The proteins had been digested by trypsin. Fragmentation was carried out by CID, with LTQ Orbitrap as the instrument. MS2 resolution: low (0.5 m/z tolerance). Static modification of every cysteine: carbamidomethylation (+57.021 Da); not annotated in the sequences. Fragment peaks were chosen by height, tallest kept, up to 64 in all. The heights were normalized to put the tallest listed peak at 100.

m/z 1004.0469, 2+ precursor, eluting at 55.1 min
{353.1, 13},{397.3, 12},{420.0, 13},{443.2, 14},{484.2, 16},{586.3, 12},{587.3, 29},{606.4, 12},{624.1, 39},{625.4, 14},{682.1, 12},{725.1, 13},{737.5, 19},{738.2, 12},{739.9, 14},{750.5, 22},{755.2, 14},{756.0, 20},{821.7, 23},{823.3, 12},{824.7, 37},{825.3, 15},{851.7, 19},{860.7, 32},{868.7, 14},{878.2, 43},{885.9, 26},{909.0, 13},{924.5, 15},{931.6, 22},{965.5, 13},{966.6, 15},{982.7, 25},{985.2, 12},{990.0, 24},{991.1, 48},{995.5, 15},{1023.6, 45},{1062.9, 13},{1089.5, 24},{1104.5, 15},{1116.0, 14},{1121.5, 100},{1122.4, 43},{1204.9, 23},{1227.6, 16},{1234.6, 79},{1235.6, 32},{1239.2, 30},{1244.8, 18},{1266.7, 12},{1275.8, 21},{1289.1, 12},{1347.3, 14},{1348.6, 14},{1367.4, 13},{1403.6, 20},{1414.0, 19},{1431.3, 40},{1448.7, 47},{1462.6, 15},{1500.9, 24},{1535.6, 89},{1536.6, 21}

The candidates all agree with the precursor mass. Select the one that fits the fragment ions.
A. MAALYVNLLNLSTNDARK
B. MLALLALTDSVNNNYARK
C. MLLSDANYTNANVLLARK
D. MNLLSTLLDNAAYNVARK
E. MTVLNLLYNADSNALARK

D
b and y ions matched: 2 for A, 0 for B, 1 for C, 11 for D and 3 for E.

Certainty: firm
Fragment annotation: 587.3: y5+, 725.1: y13++, 750.5: y6+, 824.7: y15++, 1104.5: y10-NH3+, 1121.5: y10+, 1122.4: y10+ isotope, 1234.6: y11+, 1235.6: y11+ isotope, 1403.6: b13-NH3+, 1448.7: y13+, 1535.6: y14+, 1536.6: y14+ isotope